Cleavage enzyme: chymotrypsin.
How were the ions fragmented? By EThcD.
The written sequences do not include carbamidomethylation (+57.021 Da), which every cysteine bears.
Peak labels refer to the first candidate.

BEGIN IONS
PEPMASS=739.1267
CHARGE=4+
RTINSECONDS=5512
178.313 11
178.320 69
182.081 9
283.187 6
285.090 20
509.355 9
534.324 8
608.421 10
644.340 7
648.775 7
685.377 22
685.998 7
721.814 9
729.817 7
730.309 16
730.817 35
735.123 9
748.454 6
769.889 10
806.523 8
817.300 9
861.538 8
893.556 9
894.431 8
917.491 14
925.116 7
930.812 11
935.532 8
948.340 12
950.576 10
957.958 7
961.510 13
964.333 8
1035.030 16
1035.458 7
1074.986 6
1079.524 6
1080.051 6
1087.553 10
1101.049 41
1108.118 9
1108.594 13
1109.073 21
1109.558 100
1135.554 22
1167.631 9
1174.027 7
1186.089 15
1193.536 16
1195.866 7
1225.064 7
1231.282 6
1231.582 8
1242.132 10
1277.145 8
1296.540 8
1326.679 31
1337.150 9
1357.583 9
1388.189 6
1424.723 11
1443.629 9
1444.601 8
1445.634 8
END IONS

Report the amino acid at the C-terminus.
Y (tyrosine).

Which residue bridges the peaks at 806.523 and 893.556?
Gap 87.033: serine (S), residue mass 87.032.

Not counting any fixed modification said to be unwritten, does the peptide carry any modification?
None to report.

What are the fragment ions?
y1 182.08, c2 283.19, c4 509.36, c5 608.42, z6 685.38, c14 2+ 769.89, c7 806.52, c8 893.56, z16 2+ 894.43, c9 950.58, z20 2+ 1074.99, c21 2+ 1135.55, c11 1167.63, z22 2+ 1174.03, y23 2+ 1231.58, c24 2+ 1277.15, c25 2+ 1326.68, c13 1424.72

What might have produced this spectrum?
KHLIVTPSGCGEQNMIGMTPTVIAVHY [0.99]

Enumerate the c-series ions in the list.
c2, c4, c5, c7, c8, c9, c11, c13, c14, c21, c24 and c25.

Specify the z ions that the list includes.
z6, z16, z20 and z22.